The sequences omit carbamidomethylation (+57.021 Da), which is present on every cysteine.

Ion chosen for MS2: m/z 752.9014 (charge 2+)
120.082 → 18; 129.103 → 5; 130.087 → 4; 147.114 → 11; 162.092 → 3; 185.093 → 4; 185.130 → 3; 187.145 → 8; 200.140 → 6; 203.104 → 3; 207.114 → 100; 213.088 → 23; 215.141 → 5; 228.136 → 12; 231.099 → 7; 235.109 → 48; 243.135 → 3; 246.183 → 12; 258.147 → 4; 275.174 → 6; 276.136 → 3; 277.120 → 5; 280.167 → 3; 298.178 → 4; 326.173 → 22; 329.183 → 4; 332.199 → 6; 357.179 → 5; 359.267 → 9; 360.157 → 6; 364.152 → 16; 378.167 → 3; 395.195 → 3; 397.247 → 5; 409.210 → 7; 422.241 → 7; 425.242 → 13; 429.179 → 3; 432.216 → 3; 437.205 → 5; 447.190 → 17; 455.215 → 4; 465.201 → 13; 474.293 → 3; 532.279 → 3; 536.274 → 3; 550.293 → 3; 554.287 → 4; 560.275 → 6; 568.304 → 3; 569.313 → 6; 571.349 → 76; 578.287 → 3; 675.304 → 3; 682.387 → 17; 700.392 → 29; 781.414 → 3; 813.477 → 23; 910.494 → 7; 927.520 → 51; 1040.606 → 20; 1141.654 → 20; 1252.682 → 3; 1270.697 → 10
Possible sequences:
#1 SFETLNIEPDIVK | high
Mods: none
Calculated mass: 1503.7821 Da
Matched intensity: 89%
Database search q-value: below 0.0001
Identified fragments:
  120.082 imm. F
  129.103 y1-H2O
  130.087 y1-NH3
  147.114 y1
  185.093 int PD-CO
  187.145 int TL-CO
  200.140 int LN-CO
  203.104 int ET-CO
  207.114 a2
  213.088 int PD
  215.141 int TL
  228.136 int LN
  231.099 int ET
  235.109 b2
  243.135 int IE
  246.183 y2
  277.120 int FE
  326.173 int PDI
  329.183 int TLN
  357.179 int NIE
  359.267 y3
  360.157 int FET-H2O
  364.152 b3
  378.167 int FET
  425.242 int PDIV
  437.205 a4
  447.190 b4-H2O
  455.215 int IEPD
  465.201 b4
  474.293 y4
  550.293 a5
  560.275 b5-H2O
  571.349 y5
  578.287 b5
  675.304 b6-NH3
  682.387 y6-H2O
  700.392 y6
  813.477 y7
  910.494 y8-NH3
  927.520 y8
  1040.606 y9
  1141.654 y10
  1252.682 y11-H2O
  1270.697 y11

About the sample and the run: The protein sample was treated with trypsin for digestion. The mass spectrometer used was Orbitrap Exploris 480, with HCD as the fragmentation method.